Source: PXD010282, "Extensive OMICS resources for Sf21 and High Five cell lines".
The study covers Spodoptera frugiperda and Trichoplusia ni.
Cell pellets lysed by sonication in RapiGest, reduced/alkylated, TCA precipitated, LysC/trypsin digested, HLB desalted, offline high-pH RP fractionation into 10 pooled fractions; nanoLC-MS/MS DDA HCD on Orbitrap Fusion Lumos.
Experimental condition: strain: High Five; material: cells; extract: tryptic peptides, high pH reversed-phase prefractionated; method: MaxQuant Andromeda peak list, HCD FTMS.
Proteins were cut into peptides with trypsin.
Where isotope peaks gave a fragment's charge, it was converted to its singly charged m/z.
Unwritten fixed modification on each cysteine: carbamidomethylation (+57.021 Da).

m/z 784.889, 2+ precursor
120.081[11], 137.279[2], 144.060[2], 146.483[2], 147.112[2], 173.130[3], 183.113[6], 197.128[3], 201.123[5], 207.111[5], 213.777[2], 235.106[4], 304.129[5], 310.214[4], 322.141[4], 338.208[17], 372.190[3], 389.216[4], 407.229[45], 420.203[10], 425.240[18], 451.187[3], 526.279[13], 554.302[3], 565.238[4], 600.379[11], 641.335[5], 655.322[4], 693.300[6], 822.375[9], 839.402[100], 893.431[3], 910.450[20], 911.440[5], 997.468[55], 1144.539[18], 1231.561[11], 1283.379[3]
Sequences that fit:
1) (pyro)-QILSFSAPSEHNQK (99%)
Chemical formula: C69H105N19O23
Monoisotopic mass: 1567.7631 Da
Explained intensity: 92%
Residues whose order the peaks leave open: Q1-L3, P8-S9, N12-Q13
Marked peaks: 120.08 -> imm(F); 147.11 -> y1; 173.13 -> int(LS-CO); 183.11 -> int(LS-H2O); 197.13 -> a2; 201.12 -> int(LS); 207.11 -> b2-H2O; 235.11 -> int(SF); 304.13 -> int(SFS-H2O); 310.21 -> a3; 322.14 -> int(SFS); 338.21 -> b3; 372.19 -> y3-NH3; 389.22 -> y3; 407.23 -> b4-H2O; 420.20 -> y7^2; 425.24 -> b4; 526.28 -> y4; 554.30 -> b5-H2O; 565.24 -> int(PSEHN); 641.34 -> b6-H2O; 655.32 -> y5; 693.30 -> int(PSEHNQ); 822.38 -> y7-NH3; 839.40 -> y7; 910.45 -> y8; 997.47 -> y9; 1144.54 -> y10; 1231.56 -> y11